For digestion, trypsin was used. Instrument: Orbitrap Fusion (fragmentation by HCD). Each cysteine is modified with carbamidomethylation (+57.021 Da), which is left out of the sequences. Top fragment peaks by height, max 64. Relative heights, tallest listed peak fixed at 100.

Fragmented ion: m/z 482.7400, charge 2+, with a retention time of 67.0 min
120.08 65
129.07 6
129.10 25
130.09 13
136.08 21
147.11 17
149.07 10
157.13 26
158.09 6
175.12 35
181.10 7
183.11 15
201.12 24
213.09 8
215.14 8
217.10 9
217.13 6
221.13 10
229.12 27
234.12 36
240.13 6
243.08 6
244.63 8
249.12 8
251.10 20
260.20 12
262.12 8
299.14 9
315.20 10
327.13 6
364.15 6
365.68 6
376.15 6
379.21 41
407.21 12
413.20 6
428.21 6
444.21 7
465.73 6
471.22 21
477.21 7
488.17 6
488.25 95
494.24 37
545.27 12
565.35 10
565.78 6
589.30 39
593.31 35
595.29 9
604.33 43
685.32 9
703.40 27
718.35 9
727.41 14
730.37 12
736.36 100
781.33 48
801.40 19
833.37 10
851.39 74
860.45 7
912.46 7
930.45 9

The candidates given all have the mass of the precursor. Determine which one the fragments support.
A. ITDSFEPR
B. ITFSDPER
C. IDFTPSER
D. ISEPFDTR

Choice C, IDFTPSER. Matched b and y ions per candidate: 3 for A, 3 for B, 7 for C and 3 for D.

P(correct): 99%
Peak labels:
y1 175.12
y4 488.25
y4^2+ 244.63
y5 589.30
y6 736.36
y7 851.39
b2 229.12
y1-NH3 158.09
y4-NH3 471.22
y6-H2O 718.35
y7-H2O 833.37
a2 201.12
internal FT-CO 221.13
internal FT 249.12
internal DFT 364.15
immonium F 120.08